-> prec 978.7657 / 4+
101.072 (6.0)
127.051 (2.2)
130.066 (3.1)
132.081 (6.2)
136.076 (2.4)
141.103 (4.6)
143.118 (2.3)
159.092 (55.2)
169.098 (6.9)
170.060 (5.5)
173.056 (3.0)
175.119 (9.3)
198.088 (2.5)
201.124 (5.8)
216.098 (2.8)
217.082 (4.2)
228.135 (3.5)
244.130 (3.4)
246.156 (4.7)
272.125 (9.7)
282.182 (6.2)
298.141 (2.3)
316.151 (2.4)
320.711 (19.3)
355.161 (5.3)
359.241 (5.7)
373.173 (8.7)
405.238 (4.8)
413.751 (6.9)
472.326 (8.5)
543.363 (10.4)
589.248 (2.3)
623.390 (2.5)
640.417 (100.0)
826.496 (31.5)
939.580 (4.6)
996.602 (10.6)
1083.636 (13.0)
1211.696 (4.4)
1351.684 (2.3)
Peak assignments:
640.417	y6
159.092	immonium W
826.496	y7
320.711	y6 2+
1083.636	y10
996.602	y9
543.363	y5
272.125	b3
175.119	y1
373.173	b4
472.326	y4
169.098	int PA
413.751	y7 2+
282.182	int PAL
101.072	immonium Q
201.124	int VT
359.241	y3
355.161	b4-H2O
405.238	y7-NH3 2+
246.156	y2
141.103	int PA-CO
939.580	y8
1211.696	y11
217.082	int TD
228.135	int VQ
244.130	a3
173.056	b2
216.098	int QS
623.390	y6-NH3
198.088	int QS-H2O
316.151	int DVT
589.248	b6
298.141	int DVT-H2O
Possible identities:
  GDVTDTEQLAQEM[Oxidation]LIISHHPSLVAVQSGLWPALLAR, highly likely
Molecular formula: C173H279N47O54S | Monoisotopic mass: 3911.0251 Da | Mass error: +2.2 ppm | Matched intensity: 94% | Cleavages seen: 15 of 35 | Measured neutral mass: 3911.034 Da | Order not shown by the fragments: G1-D2, D5-T6, E7-V25

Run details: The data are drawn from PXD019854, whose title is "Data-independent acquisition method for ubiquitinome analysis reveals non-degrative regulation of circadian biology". Taxonomy: Homo sapiens. The peptides come from proteins digested with trypsin. Fragment spectra were generated by HCD and measured on Q Exactive.